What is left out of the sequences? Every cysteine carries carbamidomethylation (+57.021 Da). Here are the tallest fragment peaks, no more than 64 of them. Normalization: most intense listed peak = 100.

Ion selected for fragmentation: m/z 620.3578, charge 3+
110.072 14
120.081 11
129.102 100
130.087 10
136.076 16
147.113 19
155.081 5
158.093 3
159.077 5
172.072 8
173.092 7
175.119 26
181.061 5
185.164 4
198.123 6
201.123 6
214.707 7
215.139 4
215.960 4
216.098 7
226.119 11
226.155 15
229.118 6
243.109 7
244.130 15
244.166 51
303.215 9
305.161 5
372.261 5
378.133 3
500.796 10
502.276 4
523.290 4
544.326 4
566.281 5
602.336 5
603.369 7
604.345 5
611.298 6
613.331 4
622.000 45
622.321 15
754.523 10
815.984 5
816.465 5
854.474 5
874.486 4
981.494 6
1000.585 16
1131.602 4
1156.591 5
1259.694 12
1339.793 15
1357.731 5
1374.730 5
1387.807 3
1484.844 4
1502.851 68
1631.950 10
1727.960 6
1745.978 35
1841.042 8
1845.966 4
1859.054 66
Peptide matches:
  LN(+0.98)KYGRPLLGCTIKPK - highly likely, 95%
Modified residues: deamidation on N2
Elemental formula: C84H143N23O22S
Theoretical neutral mass: 1858.0499 Da
Precursor mass error: +0.9 ppm
Precursor neutral mass: 1858.052 Da
What each peak is: {"y1": 147.113, "y2": 244.166, "y3": 372.261, "y12": 1339.793, "y13": 1502.851, "y14^2+": 815.984, "y15": 1745.978, "b2": 229.118, "b12": 1374.730, "y1-18": 129.102, "y1-17": 130.087, "y2-18": 226.155, "y13-18": 1484.844, "y15-18": 1727.960, "a2": 201.123, "p": 1859.054, "Imm-Y": 136.076}

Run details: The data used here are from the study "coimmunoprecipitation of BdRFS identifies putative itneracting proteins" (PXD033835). organism=Brachypodium distachyon. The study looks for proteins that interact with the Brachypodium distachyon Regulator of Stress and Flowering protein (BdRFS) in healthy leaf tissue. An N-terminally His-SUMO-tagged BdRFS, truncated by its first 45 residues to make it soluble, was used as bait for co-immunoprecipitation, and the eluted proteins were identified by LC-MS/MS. The sample: material: leaf; health: healthy; extract: co-immunoprecipitation eluate, in-gel trypsin digest. The protease used was trypsin. Measurements were performed with Q Exactive HF as the instrument. Multiply charged fragments may be listed at their singly charged m/z, since the data were charge-deconvoluted.